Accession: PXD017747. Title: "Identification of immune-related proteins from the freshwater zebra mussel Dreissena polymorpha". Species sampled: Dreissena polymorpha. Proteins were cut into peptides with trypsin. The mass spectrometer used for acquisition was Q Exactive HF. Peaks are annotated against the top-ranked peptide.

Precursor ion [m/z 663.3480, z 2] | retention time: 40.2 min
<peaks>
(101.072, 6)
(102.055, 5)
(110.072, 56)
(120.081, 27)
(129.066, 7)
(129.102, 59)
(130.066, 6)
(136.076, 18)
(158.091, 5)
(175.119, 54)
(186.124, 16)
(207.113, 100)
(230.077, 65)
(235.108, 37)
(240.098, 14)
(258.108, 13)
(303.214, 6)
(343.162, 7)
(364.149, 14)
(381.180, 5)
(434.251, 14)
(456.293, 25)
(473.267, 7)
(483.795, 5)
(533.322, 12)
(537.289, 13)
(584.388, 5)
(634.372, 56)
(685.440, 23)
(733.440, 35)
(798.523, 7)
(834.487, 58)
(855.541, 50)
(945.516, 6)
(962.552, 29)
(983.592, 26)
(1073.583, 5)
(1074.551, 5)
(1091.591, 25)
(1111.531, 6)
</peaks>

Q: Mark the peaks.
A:
mz,ion
175.12,y1
303.21,y2
434.25,y3
533.32,y4
634.37,y5
733.44,y6
834.49,y7
962.55,y8
1091.59,y9
235.11,b2
364.15,b3
158.09,y1-NH3
945.52,y8-NH3
473.27,y8-NH3^2
1073.58,y9-H2O
1074.55,y9-NH3
537.29,y9-H2O^2
207.11,a2
240.10,internal EQ-H2O
258.11,internal EQ
101.07,immonium Q
102.06,immonium E
120.08,immonium F

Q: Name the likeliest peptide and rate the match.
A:
1. SFEQTVTVMKR, probability 0.99

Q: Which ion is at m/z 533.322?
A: m/z 533.322 is labelled y4, which refers to the last 4 residues (VMKR), charge 1+.

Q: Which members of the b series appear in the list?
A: b2 and b3.